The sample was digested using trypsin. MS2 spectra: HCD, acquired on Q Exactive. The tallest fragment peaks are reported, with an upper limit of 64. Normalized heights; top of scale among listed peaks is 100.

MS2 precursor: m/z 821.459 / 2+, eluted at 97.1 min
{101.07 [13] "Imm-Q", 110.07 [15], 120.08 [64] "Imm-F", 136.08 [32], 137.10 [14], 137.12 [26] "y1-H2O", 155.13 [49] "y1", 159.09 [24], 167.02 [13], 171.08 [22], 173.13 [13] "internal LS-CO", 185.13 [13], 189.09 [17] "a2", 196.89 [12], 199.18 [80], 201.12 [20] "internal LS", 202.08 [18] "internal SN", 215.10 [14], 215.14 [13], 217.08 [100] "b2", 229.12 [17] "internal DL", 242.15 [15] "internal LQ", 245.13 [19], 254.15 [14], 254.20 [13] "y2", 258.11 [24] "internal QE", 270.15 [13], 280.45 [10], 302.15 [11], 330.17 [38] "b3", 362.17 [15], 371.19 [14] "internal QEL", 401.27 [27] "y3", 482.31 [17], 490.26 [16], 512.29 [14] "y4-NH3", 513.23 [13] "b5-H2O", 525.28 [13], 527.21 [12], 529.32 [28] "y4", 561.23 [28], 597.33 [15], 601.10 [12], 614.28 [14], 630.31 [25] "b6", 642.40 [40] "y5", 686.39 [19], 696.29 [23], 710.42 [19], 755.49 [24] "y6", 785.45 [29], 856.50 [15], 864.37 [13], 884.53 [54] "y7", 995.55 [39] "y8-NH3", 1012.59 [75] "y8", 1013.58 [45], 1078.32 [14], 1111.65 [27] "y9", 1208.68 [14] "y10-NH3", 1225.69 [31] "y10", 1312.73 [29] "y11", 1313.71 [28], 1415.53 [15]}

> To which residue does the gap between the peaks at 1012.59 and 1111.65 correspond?
That is a gap of 99.06, so it matches valine (V) (residue mass 99.07).

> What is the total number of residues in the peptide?
14 residues.

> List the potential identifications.
- TDLSNVQELLQFVK[Label:13C(6)15N(2)] - 0.90